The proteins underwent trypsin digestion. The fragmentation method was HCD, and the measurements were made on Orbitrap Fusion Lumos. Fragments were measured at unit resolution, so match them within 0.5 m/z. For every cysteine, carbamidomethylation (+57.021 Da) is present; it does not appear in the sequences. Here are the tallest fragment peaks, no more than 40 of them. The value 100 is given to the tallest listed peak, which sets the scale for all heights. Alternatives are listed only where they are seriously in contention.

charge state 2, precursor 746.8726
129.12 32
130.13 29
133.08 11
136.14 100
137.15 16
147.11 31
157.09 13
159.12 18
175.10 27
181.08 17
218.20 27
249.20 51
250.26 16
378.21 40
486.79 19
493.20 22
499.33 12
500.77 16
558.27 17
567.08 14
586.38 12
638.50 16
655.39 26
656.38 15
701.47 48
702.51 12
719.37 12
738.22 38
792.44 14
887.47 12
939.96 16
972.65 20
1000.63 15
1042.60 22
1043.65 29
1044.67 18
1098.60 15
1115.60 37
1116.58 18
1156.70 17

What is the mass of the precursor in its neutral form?
It is 1491.731 Da, since (m/z − 1.00728) × 2 gives that value.

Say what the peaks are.
147.11 (y1), 218.20 (y2), 378.21 (y3), 493.20 (y4), 792.44 (y6), 586.38 (b5), 701.47 (b6), 887.47 (b7), 1000.63 (b8), 500.77 (b8++), 1115.60 (b9), 638.50 (b10++), 1098.60 (b9-NH3), 129.12 (a1), 558.27 (b9++ or a5), 738.22 (precursor-H2O++), 159.12 (immonium W), 702.51 (b6 iso1), 1116.58 (b9 iso1)

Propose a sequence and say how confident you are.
{"RPFKGDWLDCAK": "secure, 99%"}

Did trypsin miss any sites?
1 found, after K4.

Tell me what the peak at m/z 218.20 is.
The peak at m/z 218.20 is y2: the last 2 residues (AK), charge 1+.